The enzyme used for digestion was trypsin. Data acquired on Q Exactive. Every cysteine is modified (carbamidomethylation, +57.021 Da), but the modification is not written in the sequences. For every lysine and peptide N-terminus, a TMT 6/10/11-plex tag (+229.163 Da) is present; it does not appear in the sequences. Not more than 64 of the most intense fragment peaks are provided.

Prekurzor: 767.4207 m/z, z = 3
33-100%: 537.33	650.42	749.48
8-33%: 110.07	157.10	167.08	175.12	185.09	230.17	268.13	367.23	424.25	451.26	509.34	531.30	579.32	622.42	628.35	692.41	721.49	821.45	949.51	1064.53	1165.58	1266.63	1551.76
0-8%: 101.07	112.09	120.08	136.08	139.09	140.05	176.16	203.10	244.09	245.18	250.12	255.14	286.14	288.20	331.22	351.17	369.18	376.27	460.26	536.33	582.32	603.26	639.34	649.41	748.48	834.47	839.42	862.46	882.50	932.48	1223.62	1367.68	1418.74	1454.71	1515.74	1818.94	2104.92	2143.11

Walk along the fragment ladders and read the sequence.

The uncharged mass of the precursor at m/z 767.4207 (3+) is 2299.240 Da.

In the y series, reading runs from the C-terminus and begins at water plus a proton (19.018):
y1 175.12: +156.10 = R
y2 288.20: +113.08 = L/I
y3 451.26: +163.06 = Y
y4 579.32: +128.06 = Q
y5 692.41: +113.09 = L/I
y6 821.45: +129.04 = E
y7 949.51: +128.06 = Q
y8 1064.53: +115.02 = D
y9 1165.58: +101.05 = T
y10 1266.63: +101.05 = T
y11 1367.68: +101.05 = T
y12 1454.71: +87.03 = S
y13 1551.76: +97.05 = P
From the last y ion to the intact peptide (MH+): 748.49 = an unassigned stretch

b ladder (N-terminus first), start = proton (1.007):
b1 367.23: +366.22 = H with the terminal +229.16
b2 424.25: +57.02 = G
b3 537.33: +113.08 = L/I
b4 650.42: +113.09 = L/I
b5 749.48: +99.06 = V

Peptide match HGLLVPSTTTDQELQYIR; calc. mass 2299.238 Da. These steps cannot tell L from I.

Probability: 0.99
Peak identities: 650.42 [b4], 537.33 [b3], 749.48 [b5], 175.12 [y1], 509.34 [a3], 949.51 [y7], 230.17 [cleaved tag], 692.41 [y5], 1064.53 [y8], 622.42 [a4], 1165.58 [y9], 185.09 [internal-PS], 424.25 [b2], 1551.76 [y13], 721.49 [a5], 268.13 [internal-PST-H2O], 821.45 [y6], 579.32 [y4], 451.26 [y3], 1266.63 [y10], 110.07 [H immonium], 167.08 [internal-PS-H2O], 157.10 [internal-PS-CO], 367.23 [b1], 932.48 [y7-NH3], 1454.71 [y12], 1367.68 [y11], 288.20 [y2], 136.08 [Y immonium], 101.07 [Q immonium], 286.14 [internal-PST], 603.26 [internal-PSTTTD], 112.09 [R-NH3 immonium], 244.09 [internal-DQ], 203.10 [internal-TT]